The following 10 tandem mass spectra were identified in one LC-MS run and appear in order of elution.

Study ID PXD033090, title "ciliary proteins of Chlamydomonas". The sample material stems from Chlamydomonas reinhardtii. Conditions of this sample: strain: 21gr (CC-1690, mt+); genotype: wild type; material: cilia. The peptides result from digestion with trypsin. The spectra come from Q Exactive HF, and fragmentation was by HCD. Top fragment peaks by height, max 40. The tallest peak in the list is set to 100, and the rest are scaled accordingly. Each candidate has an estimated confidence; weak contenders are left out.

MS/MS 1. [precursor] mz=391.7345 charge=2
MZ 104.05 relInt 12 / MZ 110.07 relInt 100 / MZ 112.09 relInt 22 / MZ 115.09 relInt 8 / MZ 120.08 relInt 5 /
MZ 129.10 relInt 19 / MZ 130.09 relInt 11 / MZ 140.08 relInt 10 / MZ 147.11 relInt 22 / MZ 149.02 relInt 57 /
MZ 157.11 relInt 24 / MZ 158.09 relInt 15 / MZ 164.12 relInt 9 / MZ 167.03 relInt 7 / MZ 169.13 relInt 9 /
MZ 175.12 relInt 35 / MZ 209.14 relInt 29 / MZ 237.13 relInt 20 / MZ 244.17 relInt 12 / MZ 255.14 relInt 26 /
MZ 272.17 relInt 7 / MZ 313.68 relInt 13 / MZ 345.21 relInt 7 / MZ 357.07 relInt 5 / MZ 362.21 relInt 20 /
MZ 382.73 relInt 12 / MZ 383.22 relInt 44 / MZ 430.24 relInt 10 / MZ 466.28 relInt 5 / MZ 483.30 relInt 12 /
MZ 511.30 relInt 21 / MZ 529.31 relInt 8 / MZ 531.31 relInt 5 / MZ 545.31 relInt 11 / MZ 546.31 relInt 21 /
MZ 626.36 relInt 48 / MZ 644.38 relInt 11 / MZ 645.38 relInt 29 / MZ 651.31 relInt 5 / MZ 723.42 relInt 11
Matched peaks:
ion	m/z
immonium R-NH3	112.09
y_1-H2O	157.11
y_1-NH3	158.09
y_1	175.12
b_2-NH3	237.13
y_2-NH3	255.14
y_2	272.17
y_6 2+	313.68
precursor-H2O 2+	382.73
precursor-NH3 2+	383.22
y_4	430.24
a_5	483.30
b_5	511.30
y_5	529.31
y_6	626.36
Best hit: RPVSAPR
Confidence: very strong, 99%
Not ruled out: n/a

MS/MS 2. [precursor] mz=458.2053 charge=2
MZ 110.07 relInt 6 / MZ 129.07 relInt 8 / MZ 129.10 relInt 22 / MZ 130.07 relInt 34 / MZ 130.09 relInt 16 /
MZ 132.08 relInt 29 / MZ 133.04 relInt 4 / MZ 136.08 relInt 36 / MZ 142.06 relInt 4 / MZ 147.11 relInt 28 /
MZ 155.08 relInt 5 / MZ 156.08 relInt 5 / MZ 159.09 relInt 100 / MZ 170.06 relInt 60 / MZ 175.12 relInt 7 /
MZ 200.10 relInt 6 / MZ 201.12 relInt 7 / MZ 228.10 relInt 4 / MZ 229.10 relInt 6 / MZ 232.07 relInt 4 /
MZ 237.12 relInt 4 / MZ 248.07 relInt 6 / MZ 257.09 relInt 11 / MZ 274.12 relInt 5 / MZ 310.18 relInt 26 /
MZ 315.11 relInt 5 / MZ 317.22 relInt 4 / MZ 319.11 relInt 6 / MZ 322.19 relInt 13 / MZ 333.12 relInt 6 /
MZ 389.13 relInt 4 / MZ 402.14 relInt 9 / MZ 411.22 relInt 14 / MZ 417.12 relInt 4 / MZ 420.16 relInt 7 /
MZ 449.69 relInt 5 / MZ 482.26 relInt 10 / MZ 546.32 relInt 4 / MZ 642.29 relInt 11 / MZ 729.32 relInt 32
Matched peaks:
ion	m/z
y_1-H2O	129.10
y_1-NH3	130.09
immonium C(cam)	133.04
immonium Y	136.08
y_1	147.11
immonium W	159.09
internal C(cam)A	232.07
internal SC(cam)	248.07
b_2	274.12
y_2	310.18
internal C(cam)AT-H2O	315.11
internal SC(cam)A	319.11
internal C(cam)AT	333.12
y_3	411.22
internal SC(cam)AT	420.16
precursor-NH3 2+	449.69
y_4	482.26
y_5	642.29
y_6	729.32
Best hit: WSC(cam)ATYK
Confidence: very strong, 99%
Not ruled out: n/a

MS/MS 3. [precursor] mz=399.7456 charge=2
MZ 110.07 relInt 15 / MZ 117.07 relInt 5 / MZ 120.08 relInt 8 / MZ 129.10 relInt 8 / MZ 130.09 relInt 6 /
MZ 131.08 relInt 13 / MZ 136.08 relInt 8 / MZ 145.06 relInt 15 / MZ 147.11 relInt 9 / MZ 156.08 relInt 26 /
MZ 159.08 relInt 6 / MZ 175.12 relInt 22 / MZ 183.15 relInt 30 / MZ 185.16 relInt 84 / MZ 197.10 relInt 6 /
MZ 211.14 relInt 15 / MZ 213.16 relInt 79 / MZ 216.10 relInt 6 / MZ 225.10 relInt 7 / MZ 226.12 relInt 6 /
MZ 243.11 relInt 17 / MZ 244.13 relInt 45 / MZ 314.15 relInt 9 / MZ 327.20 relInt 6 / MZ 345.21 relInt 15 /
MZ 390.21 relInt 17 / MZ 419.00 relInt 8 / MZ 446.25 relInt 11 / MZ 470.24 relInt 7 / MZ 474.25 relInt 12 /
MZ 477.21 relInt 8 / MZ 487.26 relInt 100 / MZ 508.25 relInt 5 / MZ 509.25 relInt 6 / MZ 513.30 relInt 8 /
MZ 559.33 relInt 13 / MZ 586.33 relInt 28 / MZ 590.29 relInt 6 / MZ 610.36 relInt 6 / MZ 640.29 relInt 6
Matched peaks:
ion	m/z
internal AS-CO	131.08
internal AS	159.08
y_1	175.12
a_2	185.16
b_2	213.16
internal GAS	216.10
internal PGA	226.12
y_5 2+	244.13
y_4	390.21
y_5-NH3	470.24
y_5	487.26
y_6	586.33
Best hit: LVVPGASR
Confidence: strong, 95%
Not ruled out: n/a

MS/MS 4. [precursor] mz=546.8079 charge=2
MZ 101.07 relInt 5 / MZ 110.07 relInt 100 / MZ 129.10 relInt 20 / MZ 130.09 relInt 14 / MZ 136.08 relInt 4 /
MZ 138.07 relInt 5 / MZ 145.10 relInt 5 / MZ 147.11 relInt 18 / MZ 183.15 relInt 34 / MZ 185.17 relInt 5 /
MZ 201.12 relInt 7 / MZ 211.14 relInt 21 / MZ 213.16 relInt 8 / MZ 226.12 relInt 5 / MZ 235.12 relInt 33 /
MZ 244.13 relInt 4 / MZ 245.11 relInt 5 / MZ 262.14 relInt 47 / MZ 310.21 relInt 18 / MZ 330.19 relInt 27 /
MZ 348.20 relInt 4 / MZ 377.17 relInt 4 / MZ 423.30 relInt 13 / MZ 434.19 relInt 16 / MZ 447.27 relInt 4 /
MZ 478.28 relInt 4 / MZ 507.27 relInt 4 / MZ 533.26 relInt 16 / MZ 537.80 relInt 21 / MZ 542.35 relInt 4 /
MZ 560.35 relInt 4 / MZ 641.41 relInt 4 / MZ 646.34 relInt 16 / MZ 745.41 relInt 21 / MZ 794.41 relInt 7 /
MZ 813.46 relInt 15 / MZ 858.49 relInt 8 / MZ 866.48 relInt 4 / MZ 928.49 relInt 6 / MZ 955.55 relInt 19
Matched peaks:
ion	m/z
immonium H	110.07
y_1-H2O	129.10
y_1-NH3	130.09
y_1	147.11
internal PI-CO	183.15
internal IV-CO	185.17
internal PI	211.14
internal IV	213.16
b_2	235.12
y_2-H2O	244.13
y_2-NH3	245.11
y_2	262.14
internal PIV	310.21
b_3-H2O	330.19
b_3	348.20
y_3	377.17
internal PIVL	423.30
y_4	434.19
b_4	447.27
y_9 2+	478.28
y_5	533.26
precursor-H2O 2+	537.80
b_5-H2O	542.35
b_5	560.35
b_6-H2O	641.41
y_6	646.34
y_7	745.41
b_8-H2O	813.46
y_8	858.49
b_9-H2O	928.49
y_9	955.55
Best hit: HPIVLVGDDK
Confidence: very strong, 99%
Not ruled out: n/a

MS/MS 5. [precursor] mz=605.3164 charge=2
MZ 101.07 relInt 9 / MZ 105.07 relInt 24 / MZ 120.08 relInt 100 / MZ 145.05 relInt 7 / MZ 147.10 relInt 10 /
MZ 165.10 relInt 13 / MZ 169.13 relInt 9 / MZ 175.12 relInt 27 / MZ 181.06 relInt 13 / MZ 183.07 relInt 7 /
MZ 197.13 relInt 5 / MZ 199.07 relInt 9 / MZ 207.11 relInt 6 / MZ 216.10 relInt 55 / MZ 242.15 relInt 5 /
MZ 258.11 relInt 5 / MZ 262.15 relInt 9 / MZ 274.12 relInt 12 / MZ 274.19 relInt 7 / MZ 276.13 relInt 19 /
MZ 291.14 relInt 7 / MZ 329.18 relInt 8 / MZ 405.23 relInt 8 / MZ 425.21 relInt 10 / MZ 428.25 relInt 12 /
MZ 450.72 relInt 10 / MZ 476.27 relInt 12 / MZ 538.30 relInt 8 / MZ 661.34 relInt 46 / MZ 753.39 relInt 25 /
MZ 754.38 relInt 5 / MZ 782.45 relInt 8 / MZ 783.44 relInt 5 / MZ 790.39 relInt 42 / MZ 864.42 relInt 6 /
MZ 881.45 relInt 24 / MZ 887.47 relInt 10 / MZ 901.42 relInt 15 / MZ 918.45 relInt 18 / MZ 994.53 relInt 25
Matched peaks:
ion	m/z
immonium Q	101.07
y_1	175.12
b_2-NH3	199.07
b_2	216.10
y_2	262.15
b_3	329.18
y_3	425.21
y_4	538.30
y_6	753.39
y_7-NH3	864.42
y_7	881.45
y_8	994.53
Best hit: SQLQSQLYSR
Confidence: very strong, 99%
Not ruled out: n/a
Probably mixed in: GSFQEGQAMVR (2+, m/z 605.29): y_2 274.19, y_3 405.23, y_4 476.27, y_6 661.34, y_7 790.39, y_8 918.45

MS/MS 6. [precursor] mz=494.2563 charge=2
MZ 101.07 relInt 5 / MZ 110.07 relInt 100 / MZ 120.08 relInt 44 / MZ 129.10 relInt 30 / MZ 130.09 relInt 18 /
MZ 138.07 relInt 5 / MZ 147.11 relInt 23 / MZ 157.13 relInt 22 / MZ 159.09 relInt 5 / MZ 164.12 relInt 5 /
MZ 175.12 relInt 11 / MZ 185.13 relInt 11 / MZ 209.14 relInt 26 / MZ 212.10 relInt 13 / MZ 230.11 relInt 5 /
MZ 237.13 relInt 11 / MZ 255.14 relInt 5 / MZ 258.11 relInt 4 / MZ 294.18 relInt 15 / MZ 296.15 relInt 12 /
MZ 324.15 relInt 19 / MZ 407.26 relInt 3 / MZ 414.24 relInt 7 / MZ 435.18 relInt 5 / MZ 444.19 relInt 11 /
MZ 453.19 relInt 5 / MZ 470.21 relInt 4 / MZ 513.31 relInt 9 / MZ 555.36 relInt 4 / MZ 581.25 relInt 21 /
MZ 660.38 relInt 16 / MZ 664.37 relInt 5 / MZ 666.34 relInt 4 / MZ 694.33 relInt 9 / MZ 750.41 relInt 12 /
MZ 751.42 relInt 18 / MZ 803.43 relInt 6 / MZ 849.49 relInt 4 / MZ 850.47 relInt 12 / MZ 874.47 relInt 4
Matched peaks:
ion	m/z
immonium Q	101.07
immonium H	110.07
immonium F	120.08
y_1-H2O	129.10
y_1-NH3	130.09
y_1	147.11
immonium W	159.09
internal EQ-CO	230.11
internal EQ	258.11
y_2	294.18
a_2	296.15
b_2	324.15
y_3	407.26
b_3-H2O	435.18
internal WEQ	444.19
b_3	453.19
b_4	581.25
y_5	664.37
a_5	666.34
b_5	694.33
Best hit: HWEQIFK
Confidence: very strong, 99%
Not ruled out: n/a

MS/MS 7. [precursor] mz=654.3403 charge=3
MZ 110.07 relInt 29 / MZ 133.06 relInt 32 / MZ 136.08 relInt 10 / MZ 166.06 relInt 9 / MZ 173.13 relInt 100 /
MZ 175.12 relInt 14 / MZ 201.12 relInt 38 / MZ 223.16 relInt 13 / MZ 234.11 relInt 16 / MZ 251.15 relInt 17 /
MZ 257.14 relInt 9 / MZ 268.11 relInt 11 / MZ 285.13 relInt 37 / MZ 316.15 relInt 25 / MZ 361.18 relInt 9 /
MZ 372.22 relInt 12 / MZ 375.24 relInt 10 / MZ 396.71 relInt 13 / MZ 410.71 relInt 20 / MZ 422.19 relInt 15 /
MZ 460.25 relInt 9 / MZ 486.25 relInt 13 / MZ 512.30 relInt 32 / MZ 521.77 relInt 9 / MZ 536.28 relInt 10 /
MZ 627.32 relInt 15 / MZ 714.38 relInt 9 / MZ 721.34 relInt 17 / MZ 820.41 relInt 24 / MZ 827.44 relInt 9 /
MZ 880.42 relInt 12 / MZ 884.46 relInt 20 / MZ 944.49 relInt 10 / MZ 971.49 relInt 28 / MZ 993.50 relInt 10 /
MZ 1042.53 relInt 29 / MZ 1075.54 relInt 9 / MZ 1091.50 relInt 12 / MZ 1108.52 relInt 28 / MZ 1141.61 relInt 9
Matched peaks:
ion	m/z
immonium H	110.07
internal SL-CO	173.13
y_1	175.12
internal SL	201.12
internal HL-CO	223.16
internal HL	251.15
a_2	257.14
b_2	285.13
internal SLD	316.15
b_6 2+	361.18
y_3	375.24
b_7 2+	410.71
b_3	422.19
b_8 2+	460.25
y_9 2+	486.25
y_4	512.30
y_10 2+	521.77
y_5	627.32
b_6	721.34
b_7	820.41
y_7	827.44
y_8	884.46
y_9	971.49
y_10	1042.53
y_11	1141.61
Best hit: FHHLGEVVASGSLDHTVR
Confidence: very strong, 99%
Not ruled out: n/a

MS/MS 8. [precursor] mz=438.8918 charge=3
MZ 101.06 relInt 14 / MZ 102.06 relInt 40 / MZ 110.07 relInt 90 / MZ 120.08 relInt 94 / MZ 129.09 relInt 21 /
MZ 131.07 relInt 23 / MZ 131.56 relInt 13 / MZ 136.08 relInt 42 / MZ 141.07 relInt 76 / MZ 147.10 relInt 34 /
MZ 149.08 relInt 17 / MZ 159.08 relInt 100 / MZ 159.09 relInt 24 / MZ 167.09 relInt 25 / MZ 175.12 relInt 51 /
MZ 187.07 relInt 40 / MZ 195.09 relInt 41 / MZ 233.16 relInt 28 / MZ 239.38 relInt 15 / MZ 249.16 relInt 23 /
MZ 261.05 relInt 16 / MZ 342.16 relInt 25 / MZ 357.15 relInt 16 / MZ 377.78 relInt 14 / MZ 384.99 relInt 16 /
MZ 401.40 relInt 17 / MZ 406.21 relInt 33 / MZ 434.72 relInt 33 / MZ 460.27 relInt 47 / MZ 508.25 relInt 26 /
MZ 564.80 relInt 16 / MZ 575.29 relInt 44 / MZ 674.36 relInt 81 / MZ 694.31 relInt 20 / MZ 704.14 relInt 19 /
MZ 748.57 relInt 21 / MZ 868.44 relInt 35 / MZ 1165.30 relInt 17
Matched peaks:
ion	m/z
immonium E	102.06
immonium H	110.07
immonium F	120.08
a_2	159.08
immonium W	159.09
internal GH-CO	167.09
y_1	175.12
b_2	187.07
internal GH	195.09
internal FGH	342.16
y_6 2+	406.21
y_7 2+	434.72
y_3	460.27
y_8 2+	508.25
y_9 2+	564.80
y_4	575.29
y_5	674.36
y_7	868.44
Best hit: GELFGHVDWVR
Confidence: very strong, 99%
Not ruled out: n/a

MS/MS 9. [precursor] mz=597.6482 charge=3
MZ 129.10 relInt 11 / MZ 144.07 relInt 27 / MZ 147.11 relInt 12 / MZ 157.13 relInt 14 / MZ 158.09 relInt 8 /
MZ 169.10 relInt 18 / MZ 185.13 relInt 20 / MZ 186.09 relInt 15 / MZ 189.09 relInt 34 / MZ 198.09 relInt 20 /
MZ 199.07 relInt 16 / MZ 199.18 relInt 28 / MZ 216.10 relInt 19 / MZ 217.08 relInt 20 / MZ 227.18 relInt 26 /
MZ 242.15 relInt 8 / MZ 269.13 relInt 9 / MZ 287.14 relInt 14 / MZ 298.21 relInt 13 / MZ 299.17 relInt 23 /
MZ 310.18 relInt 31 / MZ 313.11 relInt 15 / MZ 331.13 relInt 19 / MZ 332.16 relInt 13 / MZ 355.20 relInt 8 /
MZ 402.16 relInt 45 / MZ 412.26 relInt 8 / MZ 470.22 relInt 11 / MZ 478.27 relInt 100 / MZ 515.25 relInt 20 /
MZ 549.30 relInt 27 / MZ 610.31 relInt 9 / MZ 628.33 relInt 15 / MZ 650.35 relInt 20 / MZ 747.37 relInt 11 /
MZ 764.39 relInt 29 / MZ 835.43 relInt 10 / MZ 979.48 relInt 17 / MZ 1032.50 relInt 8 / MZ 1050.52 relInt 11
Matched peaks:
ion	m/z
y_1-H2O	129.10
y_1	147.11
internal AL-CO	157.13
internal NA-CO	158.09
internal AP	169.10
internal AL	185.13
internal NA	186.09
a_2	189.09
internal TN-H2O	198.09
b_2-H2O	199.07
internal LL-CO	199.18
internal TN	216.10
b_2	217.08
internal LL	227.18
internal LAG	242.15
internal TNA-H2O	269.13
internal TNA	287.14
internal ALL	298.21
internal NAL	299.17
y_2	310.18
b_3-H2O	313.11
b_3	331.13
internal PAY	332.16
b_4	402.16
internal NALL	412.26
y_4	478.27
b_5	515.25
y_5	549.30
b_6-H2O	610.31
b_6	628.33
y_6	650.35
y_7-NH3	747.37
y_7	764.39
y_8	835.43
y_10	979.48
y_11-H2O	1032.50
y_11	1050.52
Best hit: DTNALLLAGSANTAPAYK
Confidence: very strong, 99%
Not ruled out: n/a

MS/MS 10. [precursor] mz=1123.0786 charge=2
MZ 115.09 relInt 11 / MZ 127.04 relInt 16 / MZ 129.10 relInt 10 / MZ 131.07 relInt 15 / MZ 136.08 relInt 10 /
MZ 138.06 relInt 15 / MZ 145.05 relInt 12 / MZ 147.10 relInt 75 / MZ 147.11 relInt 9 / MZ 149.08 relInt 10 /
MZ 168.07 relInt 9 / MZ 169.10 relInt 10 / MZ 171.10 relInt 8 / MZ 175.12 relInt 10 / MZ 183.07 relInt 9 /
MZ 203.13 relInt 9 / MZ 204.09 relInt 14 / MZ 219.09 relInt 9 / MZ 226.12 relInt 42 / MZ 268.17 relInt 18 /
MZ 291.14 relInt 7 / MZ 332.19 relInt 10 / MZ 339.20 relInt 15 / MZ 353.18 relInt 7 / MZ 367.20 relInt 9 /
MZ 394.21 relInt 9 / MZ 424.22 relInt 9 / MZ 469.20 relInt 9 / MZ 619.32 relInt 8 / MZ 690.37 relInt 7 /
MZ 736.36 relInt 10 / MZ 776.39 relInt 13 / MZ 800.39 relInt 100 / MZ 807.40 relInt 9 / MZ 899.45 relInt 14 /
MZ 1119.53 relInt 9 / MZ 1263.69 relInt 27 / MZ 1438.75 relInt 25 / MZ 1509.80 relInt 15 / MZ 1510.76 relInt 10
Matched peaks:
ion	m/z
y_1-H2O	129.10
y_1	147.11
internal PAG	226.12
internal PAV	268.17
y_4	332.19
internal PAVA	339.20
internal APQP	394.21
b_5	469.20
b_8	736.36
y_10	800.39
b_9	807.40
y_11	899.45
y_16	1438.75
y_17	1509.80
Best hit: GDAPQPAVAPESILVPAGAGDAGGK
Confidence: strong, 90%
Not ruled out: n/a